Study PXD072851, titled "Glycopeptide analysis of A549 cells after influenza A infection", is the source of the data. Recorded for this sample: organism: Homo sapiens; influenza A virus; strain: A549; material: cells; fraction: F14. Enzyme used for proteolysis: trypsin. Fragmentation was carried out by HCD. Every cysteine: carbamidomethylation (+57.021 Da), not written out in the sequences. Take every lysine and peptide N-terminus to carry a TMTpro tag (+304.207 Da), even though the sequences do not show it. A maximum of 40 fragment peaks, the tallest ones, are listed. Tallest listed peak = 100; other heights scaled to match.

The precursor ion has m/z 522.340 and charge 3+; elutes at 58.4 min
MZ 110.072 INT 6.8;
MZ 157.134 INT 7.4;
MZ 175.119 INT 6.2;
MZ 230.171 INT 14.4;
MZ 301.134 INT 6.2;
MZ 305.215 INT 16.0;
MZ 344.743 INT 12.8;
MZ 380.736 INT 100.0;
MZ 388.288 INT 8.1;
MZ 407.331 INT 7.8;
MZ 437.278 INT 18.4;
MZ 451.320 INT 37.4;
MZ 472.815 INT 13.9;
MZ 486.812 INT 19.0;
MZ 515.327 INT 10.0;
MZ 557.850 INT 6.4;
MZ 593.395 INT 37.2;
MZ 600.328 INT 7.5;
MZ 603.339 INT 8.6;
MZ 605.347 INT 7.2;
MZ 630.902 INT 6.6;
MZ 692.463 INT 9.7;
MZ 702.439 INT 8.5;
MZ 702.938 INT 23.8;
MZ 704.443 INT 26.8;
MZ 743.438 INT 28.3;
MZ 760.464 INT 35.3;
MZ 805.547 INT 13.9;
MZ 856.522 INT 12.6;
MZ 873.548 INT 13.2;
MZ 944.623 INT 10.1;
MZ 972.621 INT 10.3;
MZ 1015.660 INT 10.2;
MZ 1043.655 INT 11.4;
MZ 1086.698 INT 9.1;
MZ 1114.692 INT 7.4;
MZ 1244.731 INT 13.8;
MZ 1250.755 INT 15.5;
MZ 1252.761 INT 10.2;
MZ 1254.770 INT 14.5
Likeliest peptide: RALDLVAAK
Confidence: 99%
Chemical formula: C58[13C]14H127N15[15N]4O18; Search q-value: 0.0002; Organism: Homo sapiens; Neutral mass: 1563.998 Da
Matched peaks:
  451.320 y_1
  593.395 y_3
  692.463 y_4
  805.547 y_5
  760.464 b_4
  380.736 b_4++
  873.548 b_5
  437.278 b_5++
  972.621 b_6
  486.812 b_6++
  1043.655 b_7
  1114.692 b_8
  557.850 b_8++
  515.327 b_2-NH3
  743.438 b_4-NH3
  856.522 b_5-NH3
  944.623 a_6
  1015.660 a_7
  1086.698 a_8
  305.215 cleaved tag